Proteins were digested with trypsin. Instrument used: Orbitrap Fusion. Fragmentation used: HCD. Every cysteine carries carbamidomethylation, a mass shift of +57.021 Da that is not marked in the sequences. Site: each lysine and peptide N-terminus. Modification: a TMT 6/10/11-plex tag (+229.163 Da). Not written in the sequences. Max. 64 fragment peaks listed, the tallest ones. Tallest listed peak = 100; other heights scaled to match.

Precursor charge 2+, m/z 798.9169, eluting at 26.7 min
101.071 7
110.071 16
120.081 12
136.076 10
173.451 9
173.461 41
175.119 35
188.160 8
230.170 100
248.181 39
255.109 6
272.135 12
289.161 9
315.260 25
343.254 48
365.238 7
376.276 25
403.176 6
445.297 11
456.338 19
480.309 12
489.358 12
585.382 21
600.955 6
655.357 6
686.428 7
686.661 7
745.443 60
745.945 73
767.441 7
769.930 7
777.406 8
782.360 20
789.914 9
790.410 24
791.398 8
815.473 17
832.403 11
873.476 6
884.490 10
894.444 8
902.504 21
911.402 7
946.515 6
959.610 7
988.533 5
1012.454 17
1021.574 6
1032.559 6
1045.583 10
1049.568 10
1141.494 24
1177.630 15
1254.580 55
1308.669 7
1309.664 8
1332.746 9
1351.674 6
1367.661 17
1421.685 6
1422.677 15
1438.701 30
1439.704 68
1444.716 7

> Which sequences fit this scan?
LLETESFQMNR
Assignment confidence: confident

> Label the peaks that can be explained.
101.071: immonium Q, 120.081: immonium F, 175.119: y1, 230.170: intact tag, 272.135: y2-NH3, 289.161: y2, 315.260: a1, 343.254: b1, 403.176: y3-NH3, 456.338: b2, 585.382: b3, 686.428: b4, 782.360: y6, 789.914: prec-H2O²⁺, 790.410: prec-NH3²⁺, 815.473: b5, 884.490: b6-H2O, 902.504: b6, 911.402: y7, 1012.454: y8, 1021.574: a7, 1049.568: b7, 1141.494: y9, 1177.630: b8, 1254.580: y10, 1308.669: b9, 1309.664: b9 iso1

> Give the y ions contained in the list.
y1, y2, y6, y7, y8, y9 and y10.